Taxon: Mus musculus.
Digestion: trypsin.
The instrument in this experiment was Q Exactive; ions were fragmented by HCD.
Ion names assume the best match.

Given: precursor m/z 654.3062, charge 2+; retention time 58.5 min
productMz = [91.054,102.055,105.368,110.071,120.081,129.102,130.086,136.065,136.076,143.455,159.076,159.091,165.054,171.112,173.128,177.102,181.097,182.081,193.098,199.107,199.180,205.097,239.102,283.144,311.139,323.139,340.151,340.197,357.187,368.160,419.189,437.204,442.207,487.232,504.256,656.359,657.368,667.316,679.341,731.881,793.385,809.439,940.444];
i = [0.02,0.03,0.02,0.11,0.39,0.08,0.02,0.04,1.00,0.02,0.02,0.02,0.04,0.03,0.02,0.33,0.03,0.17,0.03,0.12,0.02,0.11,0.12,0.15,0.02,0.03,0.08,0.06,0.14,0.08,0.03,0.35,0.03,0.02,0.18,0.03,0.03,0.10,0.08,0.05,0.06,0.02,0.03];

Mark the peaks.
182.081: y1+; 239.102: y2+; 340.151: y3+; 437.204: y4+; 679.341: y5+; 793.385: y6+; 940.444: y7+; 205.097: b2+; 368.160: b3+; 419.189: y4-H2O+; 177.102: a2+; 159.076: internal TG; 171.112: internal PT-CO; 181.097: internal PT-H2O; 199.107: internal PT; 283.144: internal FY-CO; 311.139: internal FY; 340.197: internal K[+114.0429]P; 357.187: internal NK[+114.0429]; 504.256: internal FNK[+114.0429]; 667.316: internal YFNK[+114.0429]; 120.081: immonium F; 136.076: immonium Y

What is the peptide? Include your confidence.
GFYFNK[+114.0429]PTGY
Confidence: almost certain
Other possibilities: none